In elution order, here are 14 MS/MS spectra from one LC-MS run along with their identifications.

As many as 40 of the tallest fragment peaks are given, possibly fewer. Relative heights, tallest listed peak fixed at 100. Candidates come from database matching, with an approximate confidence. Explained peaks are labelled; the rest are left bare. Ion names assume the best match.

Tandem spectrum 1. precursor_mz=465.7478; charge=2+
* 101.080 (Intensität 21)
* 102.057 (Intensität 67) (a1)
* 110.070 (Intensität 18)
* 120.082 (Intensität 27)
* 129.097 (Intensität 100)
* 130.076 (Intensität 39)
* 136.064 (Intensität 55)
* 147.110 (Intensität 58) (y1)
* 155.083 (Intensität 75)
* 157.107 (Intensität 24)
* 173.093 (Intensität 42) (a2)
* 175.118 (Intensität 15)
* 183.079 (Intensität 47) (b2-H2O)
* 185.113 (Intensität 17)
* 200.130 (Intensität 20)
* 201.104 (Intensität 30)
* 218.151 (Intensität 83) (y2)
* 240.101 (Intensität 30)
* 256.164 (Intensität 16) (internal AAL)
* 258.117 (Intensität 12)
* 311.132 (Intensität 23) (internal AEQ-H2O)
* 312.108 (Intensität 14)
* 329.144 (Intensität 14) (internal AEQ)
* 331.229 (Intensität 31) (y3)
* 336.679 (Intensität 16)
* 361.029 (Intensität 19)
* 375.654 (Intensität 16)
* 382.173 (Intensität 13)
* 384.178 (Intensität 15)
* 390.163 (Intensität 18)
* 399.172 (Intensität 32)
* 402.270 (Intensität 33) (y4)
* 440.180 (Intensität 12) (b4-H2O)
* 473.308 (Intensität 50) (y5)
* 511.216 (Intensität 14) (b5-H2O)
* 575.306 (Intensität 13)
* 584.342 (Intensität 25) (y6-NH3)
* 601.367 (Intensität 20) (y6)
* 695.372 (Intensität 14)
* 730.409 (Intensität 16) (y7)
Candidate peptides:
- EAEQAALAK: high, 99%
Residues whose order the peaks leave open: E1-A2

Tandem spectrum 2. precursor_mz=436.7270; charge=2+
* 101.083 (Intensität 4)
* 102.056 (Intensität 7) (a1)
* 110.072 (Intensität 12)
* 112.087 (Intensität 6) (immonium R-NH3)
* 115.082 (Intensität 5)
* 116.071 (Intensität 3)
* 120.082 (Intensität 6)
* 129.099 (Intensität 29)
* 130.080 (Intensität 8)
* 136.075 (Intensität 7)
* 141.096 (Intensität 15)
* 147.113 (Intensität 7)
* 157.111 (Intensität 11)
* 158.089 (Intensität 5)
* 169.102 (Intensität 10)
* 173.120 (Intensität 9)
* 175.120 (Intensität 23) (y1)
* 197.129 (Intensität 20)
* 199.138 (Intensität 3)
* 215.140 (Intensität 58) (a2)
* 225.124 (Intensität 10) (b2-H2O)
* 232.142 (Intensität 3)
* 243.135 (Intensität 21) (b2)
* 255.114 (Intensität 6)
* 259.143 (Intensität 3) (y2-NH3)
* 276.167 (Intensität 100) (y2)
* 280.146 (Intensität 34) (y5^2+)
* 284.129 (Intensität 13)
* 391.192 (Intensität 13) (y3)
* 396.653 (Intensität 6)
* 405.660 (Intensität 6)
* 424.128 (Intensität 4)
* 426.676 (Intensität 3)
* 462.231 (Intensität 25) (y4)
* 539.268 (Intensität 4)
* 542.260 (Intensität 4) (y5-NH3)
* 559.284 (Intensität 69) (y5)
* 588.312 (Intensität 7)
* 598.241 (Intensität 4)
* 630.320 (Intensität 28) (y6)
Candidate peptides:
- ELAPADTR: high, 99%
Residues whose order the peaks leave open: E1-L2

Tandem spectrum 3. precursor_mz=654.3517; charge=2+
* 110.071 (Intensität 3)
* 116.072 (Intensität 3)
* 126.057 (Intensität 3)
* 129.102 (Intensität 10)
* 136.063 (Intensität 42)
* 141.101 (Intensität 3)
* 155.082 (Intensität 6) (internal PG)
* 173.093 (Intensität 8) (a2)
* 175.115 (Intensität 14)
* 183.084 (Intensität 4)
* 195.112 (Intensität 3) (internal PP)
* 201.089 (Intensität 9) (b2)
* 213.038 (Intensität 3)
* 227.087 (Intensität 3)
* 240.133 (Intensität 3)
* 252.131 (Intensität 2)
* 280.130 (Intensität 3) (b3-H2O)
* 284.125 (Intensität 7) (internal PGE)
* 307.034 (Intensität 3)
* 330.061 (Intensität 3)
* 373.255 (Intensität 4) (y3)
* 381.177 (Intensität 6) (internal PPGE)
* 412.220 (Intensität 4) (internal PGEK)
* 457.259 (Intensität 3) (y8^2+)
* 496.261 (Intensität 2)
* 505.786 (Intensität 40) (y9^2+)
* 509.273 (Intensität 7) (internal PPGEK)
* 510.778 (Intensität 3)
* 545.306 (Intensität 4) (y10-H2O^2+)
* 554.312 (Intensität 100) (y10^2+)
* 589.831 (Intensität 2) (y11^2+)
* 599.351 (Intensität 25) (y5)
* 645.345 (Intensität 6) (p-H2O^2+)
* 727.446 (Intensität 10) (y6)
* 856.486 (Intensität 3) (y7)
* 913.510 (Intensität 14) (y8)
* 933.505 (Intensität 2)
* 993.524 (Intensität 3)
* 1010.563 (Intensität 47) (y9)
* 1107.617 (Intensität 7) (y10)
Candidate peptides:
- EAPPGEKPEVVR: high, 99%
Residues whose order the peaks leave open: P8-E9, V10-R12

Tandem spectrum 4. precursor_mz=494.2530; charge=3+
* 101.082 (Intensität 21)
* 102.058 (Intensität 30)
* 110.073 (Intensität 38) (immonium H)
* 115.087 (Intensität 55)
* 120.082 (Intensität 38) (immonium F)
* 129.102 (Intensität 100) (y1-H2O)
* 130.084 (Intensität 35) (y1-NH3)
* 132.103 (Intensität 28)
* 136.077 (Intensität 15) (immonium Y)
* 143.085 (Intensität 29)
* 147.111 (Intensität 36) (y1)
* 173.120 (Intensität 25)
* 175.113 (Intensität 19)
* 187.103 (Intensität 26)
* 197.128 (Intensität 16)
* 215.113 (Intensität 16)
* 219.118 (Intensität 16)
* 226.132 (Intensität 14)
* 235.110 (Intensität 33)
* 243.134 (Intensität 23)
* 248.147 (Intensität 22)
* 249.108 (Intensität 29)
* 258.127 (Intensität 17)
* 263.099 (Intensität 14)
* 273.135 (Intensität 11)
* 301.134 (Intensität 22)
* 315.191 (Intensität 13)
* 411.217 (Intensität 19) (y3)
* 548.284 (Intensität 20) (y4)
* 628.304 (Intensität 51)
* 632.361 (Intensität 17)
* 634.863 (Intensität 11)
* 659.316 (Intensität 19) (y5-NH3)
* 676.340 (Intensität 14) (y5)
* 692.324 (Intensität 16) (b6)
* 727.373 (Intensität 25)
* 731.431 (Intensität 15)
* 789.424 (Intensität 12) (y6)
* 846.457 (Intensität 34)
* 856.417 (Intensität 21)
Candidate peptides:
- KDFETAIQHYTK: fairly high, 90%
Residues whose order the peaks leave open: K1-A6, Y10-T11

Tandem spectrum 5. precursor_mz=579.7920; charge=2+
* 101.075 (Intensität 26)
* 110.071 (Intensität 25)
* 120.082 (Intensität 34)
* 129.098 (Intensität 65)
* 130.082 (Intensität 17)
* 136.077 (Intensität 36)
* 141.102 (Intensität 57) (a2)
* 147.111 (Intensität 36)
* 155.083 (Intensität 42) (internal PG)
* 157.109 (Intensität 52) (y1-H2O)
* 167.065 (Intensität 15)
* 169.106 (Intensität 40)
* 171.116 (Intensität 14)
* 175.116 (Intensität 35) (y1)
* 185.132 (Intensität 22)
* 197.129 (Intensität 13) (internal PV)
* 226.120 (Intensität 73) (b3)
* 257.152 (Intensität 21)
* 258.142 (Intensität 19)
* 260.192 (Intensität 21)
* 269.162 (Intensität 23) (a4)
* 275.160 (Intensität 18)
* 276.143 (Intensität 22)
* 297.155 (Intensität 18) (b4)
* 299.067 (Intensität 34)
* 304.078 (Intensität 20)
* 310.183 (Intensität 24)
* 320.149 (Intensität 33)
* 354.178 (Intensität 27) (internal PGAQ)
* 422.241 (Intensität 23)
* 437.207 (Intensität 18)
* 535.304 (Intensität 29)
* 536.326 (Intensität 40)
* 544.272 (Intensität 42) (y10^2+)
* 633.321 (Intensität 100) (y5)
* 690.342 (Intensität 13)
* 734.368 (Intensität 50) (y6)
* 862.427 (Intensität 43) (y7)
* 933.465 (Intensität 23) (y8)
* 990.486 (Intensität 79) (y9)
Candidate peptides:
- APGAQTPVIC(mmts)R: high, 99%
Residues whose order the peaks leave open: P7-C10

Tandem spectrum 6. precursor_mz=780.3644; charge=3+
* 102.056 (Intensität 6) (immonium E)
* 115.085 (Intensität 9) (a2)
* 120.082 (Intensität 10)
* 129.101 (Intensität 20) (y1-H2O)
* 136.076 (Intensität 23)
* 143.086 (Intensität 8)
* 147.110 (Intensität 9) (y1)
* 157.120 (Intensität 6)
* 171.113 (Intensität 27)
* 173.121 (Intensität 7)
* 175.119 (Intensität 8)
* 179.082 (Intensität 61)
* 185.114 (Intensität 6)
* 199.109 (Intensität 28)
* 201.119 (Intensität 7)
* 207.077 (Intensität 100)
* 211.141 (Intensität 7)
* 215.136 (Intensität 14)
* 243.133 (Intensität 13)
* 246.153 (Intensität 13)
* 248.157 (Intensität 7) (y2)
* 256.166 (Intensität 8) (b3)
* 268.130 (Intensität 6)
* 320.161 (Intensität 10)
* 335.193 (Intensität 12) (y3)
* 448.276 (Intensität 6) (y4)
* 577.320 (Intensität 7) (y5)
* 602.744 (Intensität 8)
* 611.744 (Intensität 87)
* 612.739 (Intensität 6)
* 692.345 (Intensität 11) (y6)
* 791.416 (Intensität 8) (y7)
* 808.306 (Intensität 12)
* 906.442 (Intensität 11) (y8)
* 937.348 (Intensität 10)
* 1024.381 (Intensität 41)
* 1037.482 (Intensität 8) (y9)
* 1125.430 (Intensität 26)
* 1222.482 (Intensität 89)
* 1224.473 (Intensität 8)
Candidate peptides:
- AAIETVEDKDTEMDVDELSTK: fairly high, 90%
Residues whose order the peaks leave open: A1-I3, E4-E12

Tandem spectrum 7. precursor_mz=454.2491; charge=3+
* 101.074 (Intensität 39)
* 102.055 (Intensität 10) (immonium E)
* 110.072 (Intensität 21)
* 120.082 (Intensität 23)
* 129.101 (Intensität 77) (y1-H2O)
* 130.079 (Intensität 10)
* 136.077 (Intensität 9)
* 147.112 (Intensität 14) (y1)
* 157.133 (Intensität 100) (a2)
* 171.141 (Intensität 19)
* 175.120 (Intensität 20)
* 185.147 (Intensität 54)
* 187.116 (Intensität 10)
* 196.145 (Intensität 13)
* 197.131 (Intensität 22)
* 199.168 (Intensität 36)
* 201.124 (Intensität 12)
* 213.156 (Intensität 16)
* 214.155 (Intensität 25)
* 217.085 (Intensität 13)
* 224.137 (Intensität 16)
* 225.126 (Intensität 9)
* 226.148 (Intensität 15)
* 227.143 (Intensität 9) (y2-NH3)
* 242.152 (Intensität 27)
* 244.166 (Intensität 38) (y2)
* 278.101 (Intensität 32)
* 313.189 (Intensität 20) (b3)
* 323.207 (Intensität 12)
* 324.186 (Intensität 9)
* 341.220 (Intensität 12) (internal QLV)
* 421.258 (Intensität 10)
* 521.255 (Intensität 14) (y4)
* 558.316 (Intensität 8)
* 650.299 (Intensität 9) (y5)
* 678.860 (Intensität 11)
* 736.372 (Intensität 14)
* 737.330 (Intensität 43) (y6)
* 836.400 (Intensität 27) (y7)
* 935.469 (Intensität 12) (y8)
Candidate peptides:
- ALQLVVSEC(mmts)KPK: high, 99%
Residues whose order the peaks leave open: A1-Q3, C9-K10

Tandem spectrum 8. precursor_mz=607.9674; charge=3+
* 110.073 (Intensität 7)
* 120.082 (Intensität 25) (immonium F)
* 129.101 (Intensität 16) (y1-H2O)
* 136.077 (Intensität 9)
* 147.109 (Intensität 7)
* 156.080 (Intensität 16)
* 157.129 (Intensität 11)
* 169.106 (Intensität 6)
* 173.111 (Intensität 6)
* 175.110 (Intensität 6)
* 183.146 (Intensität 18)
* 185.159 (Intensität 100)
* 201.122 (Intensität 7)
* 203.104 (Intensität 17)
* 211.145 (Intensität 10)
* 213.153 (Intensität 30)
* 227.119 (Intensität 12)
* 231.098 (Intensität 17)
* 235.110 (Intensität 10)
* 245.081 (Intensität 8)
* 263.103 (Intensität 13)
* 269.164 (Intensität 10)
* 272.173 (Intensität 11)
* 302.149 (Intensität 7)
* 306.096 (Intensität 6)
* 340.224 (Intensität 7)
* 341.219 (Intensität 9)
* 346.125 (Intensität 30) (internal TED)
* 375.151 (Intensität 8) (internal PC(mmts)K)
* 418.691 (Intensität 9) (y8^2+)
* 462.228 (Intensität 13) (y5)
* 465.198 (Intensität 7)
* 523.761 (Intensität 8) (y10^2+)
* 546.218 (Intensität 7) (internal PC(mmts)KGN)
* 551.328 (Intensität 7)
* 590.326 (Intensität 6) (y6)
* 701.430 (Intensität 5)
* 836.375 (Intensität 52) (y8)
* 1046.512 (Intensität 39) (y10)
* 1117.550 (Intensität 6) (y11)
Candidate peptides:
- LVTEDFAPLPC(mmts)KGNSGK: fairly high, 90%
Residues whose order the peaks leave open: L1-F6, P8-L9, P10-C11, G13-K17

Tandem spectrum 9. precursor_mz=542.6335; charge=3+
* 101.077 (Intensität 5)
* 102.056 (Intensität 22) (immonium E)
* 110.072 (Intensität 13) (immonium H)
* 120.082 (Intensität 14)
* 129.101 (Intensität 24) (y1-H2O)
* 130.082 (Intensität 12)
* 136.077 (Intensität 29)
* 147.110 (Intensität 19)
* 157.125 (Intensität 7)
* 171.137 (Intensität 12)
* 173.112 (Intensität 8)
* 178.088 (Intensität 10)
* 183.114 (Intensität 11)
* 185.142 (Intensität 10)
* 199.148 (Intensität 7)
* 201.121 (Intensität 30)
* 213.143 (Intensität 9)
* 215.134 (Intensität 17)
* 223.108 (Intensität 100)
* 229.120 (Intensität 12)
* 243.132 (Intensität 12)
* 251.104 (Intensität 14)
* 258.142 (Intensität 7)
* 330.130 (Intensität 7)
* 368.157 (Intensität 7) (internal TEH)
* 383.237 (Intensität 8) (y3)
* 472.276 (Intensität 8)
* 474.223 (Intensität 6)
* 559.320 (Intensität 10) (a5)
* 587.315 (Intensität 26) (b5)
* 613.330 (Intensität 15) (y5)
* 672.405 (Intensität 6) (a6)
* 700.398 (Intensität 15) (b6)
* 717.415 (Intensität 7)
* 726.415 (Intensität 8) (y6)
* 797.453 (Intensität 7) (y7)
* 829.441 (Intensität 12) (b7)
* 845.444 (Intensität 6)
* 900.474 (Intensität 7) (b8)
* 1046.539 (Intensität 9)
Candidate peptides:
- TRESLLEALTEHVK: high, 99%
Residues whose order the peaks leave open: T1-L5, T10-E11, H12-K14

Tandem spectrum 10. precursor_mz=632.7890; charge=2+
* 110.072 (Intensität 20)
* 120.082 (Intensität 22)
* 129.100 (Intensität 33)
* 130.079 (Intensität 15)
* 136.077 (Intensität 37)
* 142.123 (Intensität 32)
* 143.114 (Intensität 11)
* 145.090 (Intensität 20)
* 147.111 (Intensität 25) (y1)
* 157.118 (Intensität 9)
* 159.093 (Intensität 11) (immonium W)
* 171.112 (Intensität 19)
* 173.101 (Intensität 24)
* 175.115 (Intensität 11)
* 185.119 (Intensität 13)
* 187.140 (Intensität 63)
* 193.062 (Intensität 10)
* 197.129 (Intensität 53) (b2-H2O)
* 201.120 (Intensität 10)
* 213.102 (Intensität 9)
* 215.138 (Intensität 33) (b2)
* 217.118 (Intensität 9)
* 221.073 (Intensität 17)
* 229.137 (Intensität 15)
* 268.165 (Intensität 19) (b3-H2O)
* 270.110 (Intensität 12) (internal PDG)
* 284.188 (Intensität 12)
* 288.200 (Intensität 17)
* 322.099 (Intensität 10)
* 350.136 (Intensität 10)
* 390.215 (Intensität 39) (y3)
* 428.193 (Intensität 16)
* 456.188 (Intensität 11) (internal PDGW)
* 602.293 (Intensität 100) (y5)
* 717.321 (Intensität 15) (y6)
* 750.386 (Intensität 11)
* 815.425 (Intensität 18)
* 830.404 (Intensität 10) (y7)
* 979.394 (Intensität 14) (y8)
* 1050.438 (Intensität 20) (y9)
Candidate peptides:
- ITAC(mmts)LDPDGWK: high, 99%
Residues whose order the peaks leave open: I1-T2, P7-D8, G9-W10

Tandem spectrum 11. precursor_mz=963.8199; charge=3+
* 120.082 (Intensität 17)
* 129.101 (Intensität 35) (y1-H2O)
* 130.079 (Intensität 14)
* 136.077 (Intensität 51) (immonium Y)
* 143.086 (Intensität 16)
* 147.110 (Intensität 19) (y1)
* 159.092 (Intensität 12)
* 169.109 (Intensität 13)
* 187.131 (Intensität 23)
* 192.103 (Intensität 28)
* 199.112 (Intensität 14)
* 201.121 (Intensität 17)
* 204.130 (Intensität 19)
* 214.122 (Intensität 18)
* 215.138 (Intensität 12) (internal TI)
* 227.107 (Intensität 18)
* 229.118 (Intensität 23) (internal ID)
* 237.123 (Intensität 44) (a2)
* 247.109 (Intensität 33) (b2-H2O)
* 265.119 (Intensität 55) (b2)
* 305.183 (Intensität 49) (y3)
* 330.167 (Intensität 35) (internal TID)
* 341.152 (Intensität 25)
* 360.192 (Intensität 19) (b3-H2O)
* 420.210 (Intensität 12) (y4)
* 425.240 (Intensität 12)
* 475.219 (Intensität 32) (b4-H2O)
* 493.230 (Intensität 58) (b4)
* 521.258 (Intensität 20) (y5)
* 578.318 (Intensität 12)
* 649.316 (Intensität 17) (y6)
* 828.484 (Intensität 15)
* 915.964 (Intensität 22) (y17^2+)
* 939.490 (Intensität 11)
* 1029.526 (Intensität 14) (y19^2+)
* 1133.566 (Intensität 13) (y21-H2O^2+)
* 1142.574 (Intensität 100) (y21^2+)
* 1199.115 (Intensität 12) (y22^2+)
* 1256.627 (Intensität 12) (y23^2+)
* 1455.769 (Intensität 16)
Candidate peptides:
- YTIDLPENISEIRPGQDVTVQTDTGK: fairly high, 90%
Residues whose order the peaks leave open: Y1-T2, P6-E7, N8-I9, S10-V20, T24-G25

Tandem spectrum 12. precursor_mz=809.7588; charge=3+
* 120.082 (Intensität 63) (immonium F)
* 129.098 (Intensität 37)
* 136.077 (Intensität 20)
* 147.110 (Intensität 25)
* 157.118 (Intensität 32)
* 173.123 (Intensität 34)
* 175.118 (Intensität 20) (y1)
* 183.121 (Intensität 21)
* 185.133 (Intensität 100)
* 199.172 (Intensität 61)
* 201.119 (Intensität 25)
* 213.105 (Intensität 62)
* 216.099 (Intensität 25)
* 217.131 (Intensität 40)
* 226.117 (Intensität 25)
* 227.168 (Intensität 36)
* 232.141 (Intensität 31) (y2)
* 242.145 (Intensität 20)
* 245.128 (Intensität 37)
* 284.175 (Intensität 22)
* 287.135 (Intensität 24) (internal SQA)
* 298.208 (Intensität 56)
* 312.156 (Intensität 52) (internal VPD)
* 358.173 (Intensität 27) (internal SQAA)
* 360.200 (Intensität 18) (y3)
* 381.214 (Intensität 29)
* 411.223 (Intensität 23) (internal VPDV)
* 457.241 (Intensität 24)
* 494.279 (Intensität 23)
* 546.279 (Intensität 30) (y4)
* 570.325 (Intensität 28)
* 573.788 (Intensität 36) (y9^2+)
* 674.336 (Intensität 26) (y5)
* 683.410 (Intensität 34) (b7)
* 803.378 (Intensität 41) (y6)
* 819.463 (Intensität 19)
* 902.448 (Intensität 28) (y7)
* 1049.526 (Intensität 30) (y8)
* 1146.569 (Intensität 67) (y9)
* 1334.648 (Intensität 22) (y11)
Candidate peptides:
- IISQAAVPDVVTSPFVEQWQGR: high, 99%
Residues whose order the peaks leave open: I1-V7, P8-V11, T12-S13

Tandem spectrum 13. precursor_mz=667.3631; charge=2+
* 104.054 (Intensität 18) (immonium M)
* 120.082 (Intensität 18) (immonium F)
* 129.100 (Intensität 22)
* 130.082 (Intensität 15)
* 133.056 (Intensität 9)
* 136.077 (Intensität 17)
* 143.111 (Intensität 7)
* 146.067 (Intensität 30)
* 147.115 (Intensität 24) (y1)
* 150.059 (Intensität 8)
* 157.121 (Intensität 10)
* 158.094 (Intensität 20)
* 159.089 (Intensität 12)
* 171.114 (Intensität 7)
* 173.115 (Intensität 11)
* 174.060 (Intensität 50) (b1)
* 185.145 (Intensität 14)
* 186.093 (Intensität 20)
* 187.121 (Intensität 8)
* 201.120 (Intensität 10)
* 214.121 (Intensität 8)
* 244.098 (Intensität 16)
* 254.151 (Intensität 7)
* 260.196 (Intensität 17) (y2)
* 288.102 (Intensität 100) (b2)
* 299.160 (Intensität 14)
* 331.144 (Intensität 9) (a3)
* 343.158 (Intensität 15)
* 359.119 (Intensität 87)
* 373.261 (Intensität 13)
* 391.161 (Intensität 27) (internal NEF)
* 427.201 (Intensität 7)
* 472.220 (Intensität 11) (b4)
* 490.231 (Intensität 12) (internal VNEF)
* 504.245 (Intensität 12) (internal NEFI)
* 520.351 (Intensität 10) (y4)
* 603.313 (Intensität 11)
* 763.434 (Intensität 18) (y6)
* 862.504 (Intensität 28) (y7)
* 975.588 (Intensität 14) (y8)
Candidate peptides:
- (ac)-MNALVNEFIIK: high, 99%
Residues whose order the peaks leave open: N6-E7, F8-I9

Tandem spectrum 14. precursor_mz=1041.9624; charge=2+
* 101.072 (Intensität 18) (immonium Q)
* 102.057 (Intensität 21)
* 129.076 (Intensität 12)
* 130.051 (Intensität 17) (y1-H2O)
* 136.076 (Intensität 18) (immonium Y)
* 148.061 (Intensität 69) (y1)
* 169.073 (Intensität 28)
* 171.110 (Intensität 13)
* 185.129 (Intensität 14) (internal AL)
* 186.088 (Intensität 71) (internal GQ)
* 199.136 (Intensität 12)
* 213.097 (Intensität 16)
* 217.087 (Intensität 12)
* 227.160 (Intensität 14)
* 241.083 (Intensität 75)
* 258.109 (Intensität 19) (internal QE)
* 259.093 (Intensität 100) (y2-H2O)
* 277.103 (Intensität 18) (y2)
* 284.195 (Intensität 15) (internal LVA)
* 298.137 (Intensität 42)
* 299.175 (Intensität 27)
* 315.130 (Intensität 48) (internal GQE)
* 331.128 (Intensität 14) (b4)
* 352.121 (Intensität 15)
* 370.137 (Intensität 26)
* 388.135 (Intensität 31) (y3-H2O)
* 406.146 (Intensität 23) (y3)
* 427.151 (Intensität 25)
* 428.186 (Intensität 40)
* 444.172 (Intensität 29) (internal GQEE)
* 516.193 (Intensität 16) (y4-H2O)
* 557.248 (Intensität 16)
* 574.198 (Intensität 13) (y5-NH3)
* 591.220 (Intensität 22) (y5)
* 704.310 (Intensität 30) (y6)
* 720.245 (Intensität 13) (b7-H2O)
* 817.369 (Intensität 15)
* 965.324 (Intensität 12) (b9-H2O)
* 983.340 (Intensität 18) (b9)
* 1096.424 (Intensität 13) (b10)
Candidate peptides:
- DTGGDYENMLVALLGQEEE: fairly high, 90%
Residues whose order the peaks leave open: D1-G4, D5-M9, V11-L13, G15-Q16

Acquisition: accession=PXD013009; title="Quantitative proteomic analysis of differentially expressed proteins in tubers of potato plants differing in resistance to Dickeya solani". The origin of the sample is Solanum tuberosum. The study compares tuber proteomes of potato cultivars and diploid Solanum hybrid clones that are highly resistant or susceptible to the soft-rot bacterium Dickeya solani. Tubers were wounded and inoculated with bacteria, mock-inoculated with water, or left intact, and sampled 8 hours later for label-free proteomics. Digestion: trypsin. Spectra were acquired on Q Exactive.